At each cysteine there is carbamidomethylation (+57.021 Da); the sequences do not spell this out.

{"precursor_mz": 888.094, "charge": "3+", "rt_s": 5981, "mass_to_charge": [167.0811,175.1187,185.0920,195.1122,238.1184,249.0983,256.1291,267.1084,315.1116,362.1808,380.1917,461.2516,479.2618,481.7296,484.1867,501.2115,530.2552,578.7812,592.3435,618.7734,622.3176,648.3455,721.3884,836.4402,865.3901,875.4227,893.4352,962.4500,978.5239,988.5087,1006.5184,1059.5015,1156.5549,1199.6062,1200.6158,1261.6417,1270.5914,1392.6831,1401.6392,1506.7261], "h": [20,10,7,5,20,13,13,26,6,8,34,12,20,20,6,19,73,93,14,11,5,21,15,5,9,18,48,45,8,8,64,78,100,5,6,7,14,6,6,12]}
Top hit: EHIVLEGDIPSAMNPPPGCPFQTR (almost certain, 99%)
Mods: only the fixed ones
Chemical formula: C116H180N32O36S2
Share of listed intensity explained: 96%
Backbone bonds with an ion: 15 of 23
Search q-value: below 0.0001
Measured neutral mass: 2661.260 Da
Residues the ladder does not order: E1-H2, G7-D8, P10-A12, G18-C19, P20-T23
Interpreted peaks:
167.0811  int. PS-H2O
175.1187  y1
185.0920  int. PS
195.1122  int. PP
238.1184  int. PSA-H2O
249.0983  b2-H2O
256.1291  int. PSA
267.1084  b2
315.1116  int. PGC
362.1808  b3-H2O
380.1917  b3
461.2516  b4-H2O
479.2618  b4
481.7296  y8^2+
501.2115  int. PSAMN
530.2552  y9^2+
578.7812  y10^2+
592.3435  b5
622.3176  b12-H2O^2+
648.3455  y5
721.3884  b6
865.3901  y7
875.4227  b8-H2O
893.4352  b8
962.4500  y8
978.5239  a9
988.5087  b9-H2O
1006.5184  b9
1059.5015  y9
1156.5549  y10
1261.6417  b12
1270.5914  y11
1392.6831  b13
1401.6392  y12
1506.7261  b14

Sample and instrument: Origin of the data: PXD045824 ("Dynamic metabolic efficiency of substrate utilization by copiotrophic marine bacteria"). The study covers Alteromonas macleodii and Ruegeria pomeroyi DSS-3. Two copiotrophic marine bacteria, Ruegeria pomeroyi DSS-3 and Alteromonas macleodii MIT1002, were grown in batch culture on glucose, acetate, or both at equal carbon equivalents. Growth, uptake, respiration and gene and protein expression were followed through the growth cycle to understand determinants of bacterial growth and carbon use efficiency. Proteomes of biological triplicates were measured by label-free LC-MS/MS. The sample: strain: DSS-3; material: cells; medium: acetate. The proteins underwent trypsin digestion. Note that the instrument was Orbitrap Fusion.